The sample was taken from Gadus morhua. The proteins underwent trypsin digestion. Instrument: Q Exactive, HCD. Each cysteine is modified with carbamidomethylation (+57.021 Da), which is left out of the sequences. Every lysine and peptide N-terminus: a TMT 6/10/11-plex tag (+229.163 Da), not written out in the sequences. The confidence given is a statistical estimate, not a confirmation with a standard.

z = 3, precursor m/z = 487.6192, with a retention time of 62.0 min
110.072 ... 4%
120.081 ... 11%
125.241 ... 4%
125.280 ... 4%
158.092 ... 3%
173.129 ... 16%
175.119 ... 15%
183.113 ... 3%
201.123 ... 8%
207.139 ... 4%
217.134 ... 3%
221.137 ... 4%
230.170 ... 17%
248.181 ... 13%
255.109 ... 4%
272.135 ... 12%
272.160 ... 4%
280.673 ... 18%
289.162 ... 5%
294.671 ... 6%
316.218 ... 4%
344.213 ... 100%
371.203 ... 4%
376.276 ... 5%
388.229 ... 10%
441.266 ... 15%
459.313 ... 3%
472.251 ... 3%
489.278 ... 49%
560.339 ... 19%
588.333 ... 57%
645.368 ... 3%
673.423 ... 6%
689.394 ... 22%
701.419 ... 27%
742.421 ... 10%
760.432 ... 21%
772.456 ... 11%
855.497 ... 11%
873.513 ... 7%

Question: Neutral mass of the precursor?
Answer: Computed: 1459.836 Da. Method: (m/z − 1.00728) × 3.

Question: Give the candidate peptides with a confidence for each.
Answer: NPFLATVTVNR [firm]

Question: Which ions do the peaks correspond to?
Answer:
m/z 175.119: y1
m/z 289.162: y2
m/z 388.229: y3
m/z 489.278: y4
m/z 689.394: y6
m/z 760.432: y7
m/z 344.213: b1
m/z 441.266: b2
m/z 588.333: b3
m/z 701.419: b4
m/z 772.456: b5
m/z 158.092: y1-NH3
m/z 272.135: y2-NH3
m/z 371.203: y3-NH3
m/z 472.251: y4-NH3
m/z 742.421: y7-H2O
m/z 855.497: b6-H2O
m/z 316.218: a1
m/z 560.339: a3
m/z 673.423: a4
m/z 173.129: internal TV-CO
m/z 183.113: internal TV-H2O
m/z 201.123: internal TV
m/z 272.160: internal ATV
m/z 120.081: F immonium
m/z 230.170: whole tag

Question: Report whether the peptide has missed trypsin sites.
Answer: Zero.

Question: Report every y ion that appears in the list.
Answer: y1, y2, y3, y4, y6 and y7.

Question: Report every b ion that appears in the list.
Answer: b1, b2, b3, b4 and b5.

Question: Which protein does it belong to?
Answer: NADPH--cytochrome P450 reductase (LOC115560955, A0A8C5AUX4), residues 295 to 305.